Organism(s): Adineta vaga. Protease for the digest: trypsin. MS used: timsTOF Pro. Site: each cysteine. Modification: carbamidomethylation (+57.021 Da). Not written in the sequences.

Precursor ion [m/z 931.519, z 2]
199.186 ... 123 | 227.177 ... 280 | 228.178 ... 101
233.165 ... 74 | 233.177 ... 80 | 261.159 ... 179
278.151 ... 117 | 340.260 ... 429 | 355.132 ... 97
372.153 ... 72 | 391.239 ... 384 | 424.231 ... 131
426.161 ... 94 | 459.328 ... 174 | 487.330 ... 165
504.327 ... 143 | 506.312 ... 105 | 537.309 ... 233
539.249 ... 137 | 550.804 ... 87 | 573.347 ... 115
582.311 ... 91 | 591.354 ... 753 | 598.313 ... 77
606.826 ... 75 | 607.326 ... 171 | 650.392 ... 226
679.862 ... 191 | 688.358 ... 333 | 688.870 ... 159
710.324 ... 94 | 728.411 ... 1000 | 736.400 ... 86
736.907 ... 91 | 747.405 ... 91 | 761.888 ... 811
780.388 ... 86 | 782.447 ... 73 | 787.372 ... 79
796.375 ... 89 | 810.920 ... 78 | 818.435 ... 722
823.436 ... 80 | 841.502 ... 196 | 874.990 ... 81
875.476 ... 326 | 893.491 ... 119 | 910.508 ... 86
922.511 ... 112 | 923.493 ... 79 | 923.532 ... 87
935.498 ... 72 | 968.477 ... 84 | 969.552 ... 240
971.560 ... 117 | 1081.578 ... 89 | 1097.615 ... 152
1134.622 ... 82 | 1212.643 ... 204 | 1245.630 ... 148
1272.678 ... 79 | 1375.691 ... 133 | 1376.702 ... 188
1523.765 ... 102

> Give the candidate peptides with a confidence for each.
LLLFYDQQIHSLLMK 99%

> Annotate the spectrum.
{"227.177": "b2+", "233.165": "int(LF-CO)", "261.159": "int(LF)", "278.151": "y2+", "340.260": "b3+", "372.153": "int(DQQ)", "391.239": "y3+", "487.330": "b4+", "504.327": "y4+", "537.309": "int(LLFY)", "539.249": "int(LFYD)", "573.347": "y5-H2O+", "591.354": "y5+", "598.313": "y10-NH3++", "606.826": "y10++", "650.392": "b5+", "679.862": "b11++", "688.358": "y11++", "728.411": "y6+", "736.400": "b12++", "736.907": "b12++ isotope", "747.405": "b6-H2O+", "761.888": "y12++", "818.435": "y13++", "841.502": "y7+", "874.990": "y14++", "875.476": "b7-H2O+", "893.491": "b7+", "922.511": "precursor-H2O++", "969.552": "y8+", "1097.615": "y9+", "1134.622": "b9+", "1212.643": "y10+", "1375.691": "y11+", "1376.702": "y11+ isotope"}

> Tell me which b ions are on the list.
b2, b3, b4, b5, b7, b9, b11 and b12.